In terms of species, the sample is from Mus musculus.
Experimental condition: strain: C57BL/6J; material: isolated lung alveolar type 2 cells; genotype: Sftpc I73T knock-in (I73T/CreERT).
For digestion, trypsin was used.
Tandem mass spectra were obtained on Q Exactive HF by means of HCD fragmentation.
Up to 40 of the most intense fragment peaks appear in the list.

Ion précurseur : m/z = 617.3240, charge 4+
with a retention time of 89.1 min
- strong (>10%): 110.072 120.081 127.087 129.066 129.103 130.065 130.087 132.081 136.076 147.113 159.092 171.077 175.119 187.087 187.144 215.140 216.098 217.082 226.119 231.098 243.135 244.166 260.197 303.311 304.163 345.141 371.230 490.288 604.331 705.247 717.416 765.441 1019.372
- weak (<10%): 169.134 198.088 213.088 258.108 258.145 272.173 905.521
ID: LEQEKELLHNQNSWLNTELK
Assignment confidence: high, 90%
Lower-ranked matches: none
Modifications: none
Formula: C108H172N30O36
Calculated monoisotopic mass: 2465.2551 Da
Precursor mass error: +4.8 ppm
Explained intensity: 59%
Bond coverage: 6 of 19
From protein: Nucleoprotein TPR (Tpr, F6ZDS4)
Location: 257-276
Observed mass: 2465.267 Da
Assignments:
- y1, 147.113
- y2, 260.197
- y4, 490.288
- y5, 604.331
- y6, 717.416
- b2, 243.135
- y1-18, 129.103
- y1-17, 130.087
- y3-18, 371.230
- a2, 215.140
- int(NT-18), 198.088
- int(TE-18), 213.088
- int(NT), 216.098
- int(TE), 231.098
- int(EQ), 258.108
- int(EK), 258.145
- int(NTE), 345.141
- imm(H), 110.072
- imm(W), 159.092